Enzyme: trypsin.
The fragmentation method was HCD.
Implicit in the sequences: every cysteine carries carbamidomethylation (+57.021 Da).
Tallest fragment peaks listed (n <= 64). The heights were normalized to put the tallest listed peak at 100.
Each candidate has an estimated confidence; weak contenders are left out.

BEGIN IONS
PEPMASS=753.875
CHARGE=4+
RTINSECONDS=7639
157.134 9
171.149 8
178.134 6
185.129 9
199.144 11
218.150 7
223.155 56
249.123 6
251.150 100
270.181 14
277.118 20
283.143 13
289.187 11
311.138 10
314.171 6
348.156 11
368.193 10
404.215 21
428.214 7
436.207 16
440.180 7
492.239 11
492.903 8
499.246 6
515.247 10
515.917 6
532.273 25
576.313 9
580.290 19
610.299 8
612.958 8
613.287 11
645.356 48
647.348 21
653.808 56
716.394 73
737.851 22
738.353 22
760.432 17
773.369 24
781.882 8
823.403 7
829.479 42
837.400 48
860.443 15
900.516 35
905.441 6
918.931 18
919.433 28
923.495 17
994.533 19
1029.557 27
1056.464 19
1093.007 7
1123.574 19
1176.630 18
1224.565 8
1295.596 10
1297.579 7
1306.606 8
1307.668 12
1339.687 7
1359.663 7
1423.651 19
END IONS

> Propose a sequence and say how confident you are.
HLPLDFHPMAM(+15.99)PAAQYFEAIALQDAAK
Match probability: 90%
Alternative assignments: HLPLDFHPM(+15.99)AMPAAQYFEAIALQDAAK [5%]
The peaks do not settle the modification site.

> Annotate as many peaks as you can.
157.134 [internal-AI-CO] | 185.129 [internal-AI] | 218.150 [y2+] | 223.155 [a2+] | 249.123 [internal-FE-CO] | 251.150 [b2+] | 277.118 [internal-FE] | 283.143 [internal-YF-CO] | 289.187 [y3+] | 311.138 [internal-YF] | 314.171 [internal-EAI] | 348.156 [internal-FEA] | 368.193 [internal-PAAQ] | 404.215 [y4+] | 428.214 [internal-ALQD] | 436.207 [b11+++] | 440.180 [internal-YFE] | 492.239 [b13+++] | 515.247 [y5-NH3+] | 515.917 [b14+++] | 532.273 [y5+] | 576.313 [b5+] | 580.290 [b10++] | 610.299 [internal-PLDFH] | 612.958 [b16+++] | 613.287 [b16+++ iso1] | 645.356 [y6+] | 653.808 [b11++] | 716.394 [y7+] | 737.851 [b13++] | 738.353 [b13++ iso1] | 773.369 [b14++] | 829.479 [y8+] | 837.400 [b15++] | 860.443 [b7+] | 900.516 [y9+] | 918.931 [b16++] | 919.433 [b16++ iso1] | 1029.557 [y10+] | 1176.630 [y11+] | 1306.606 [b11+] | 1339.687 [y12+]

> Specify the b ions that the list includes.
b2, b5, b7, b10, b11, b13, b14, b15 and b16.